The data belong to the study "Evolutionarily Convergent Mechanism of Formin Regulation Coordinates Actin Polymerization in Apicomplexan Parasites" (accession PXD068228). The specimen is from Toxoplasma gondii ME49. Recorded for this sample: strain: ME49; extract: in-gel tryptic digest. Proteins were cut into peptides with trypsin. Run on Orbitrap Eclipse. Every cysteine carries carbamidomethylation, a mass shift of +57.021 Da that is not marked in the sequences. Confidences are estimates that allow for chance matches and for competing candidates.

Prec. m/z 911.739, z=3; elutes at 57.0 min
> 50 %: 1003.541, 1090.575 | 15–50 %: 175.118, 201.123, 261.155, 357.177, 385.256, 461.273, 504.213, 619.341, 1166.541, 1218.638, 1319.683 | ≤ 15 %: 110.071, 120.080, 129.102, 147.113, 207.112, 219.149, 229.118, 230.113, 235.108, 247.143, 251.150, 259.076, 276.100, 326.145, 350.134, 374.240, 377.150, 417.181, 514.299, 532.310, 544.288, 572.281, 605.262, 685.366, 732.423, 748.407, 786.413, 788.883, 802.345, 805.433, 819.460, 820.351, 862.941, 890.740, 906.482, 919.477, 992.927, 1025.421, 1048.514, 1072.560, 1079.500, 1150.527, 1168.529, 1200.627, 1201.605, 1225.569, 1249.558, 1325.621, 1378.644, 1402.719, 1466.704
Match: VFSTHLTFNEDEM[+15.9949]SCNGPHEPIR (confidence 99%)
Modified residues: oxidation on M13
Calculated monoisotopic mass: 2732.1959 Da
Explained intensity: 26%
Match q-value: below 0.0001
Precursor neutral mass: 2732.195 Da
Annotated peaks: imm. H (110.071), imm. F (120.080), y1 (175.118), a2 (219.149), b2 (247.143), int STH (326.145), y3 (385.256), y4 (514.299), a5 (544.288), b5 (572.281), b6 (685.366), y6 (748.407), b7 (786.413), y7 (805.433), y8 (919.477), y9 (1079.500), y10 (1166.541)